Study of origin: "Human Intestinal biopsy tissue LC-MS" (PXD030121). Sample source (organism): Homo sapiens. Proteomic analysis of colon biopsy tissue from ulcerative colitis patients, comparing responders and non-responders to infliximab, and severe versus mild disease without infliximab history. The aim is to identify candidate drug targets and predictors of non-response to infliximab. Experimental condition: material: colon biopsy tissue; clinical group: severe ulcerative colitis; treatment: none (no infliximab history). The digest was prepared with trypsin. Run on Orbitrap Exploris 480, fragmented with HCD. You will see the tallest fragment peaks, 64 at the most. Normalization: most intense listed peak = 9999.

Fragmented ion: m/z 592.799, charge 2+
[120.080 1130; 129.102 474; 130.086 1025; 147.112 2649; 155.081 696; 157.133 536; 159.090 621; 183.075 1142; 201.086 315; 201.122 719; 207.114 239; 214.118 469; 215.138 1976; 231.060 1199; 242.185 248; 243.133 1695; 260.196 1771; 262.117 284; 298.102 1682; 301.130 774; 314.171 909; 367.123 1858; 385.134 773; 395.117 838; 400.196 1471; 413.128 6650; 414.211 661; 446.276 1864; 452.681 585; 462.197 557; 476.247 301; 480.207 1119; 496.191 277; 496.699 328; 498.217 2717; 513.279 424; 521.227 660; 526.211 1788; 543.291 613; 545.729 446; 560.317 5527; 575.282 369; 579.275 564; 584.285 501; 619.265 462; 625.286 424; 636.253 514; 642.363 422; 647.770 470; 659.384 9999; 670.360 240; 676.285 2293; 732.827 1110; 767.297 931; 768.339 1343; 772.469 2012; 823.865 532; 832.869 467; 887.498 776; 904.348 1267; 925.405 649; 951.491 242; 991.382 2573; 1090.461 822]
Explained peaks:
- y(1) +K, 147.112
- y(2) +L, 260.196
- y(3) +W, 446.276
- y(4) +N, 560.317
- y(5) +V, 659.384
- y(6) +I, 772.469
- y(7) +D, 887.498
- b(2) +(pyro)-EA, 183.075
- b(3) +D, 298.102
- b(4) +D, 413.128
- b(5) +I, 526.211
- b(6) +V, 625.286
- b(8) +NW, 925.405
- y(1)-H2O, 129.102
- y(1)-NH3, 130.086
- y(2)-H2O, 242.185
- y(4)-NH3, 543.291
- y(5)-NH3, 642.363
- b(4)-H2O, 395.117
- a(2), 155.081
- a(4), 385.134
- a(5), 498.217
- parent-NH3^2, 584.285
- int VN, 214.118
- int DD, 231.060
- int NW, 301.130
- int VNW, 400.196
- int NWL, 414.211
- int IVNW, 513.279
- imm(W), 159.090
ID: (pyro)-EADDIVNWLK (75%); alternatively something unlisted (25%)
Measured neutral mass: 1183.583 Da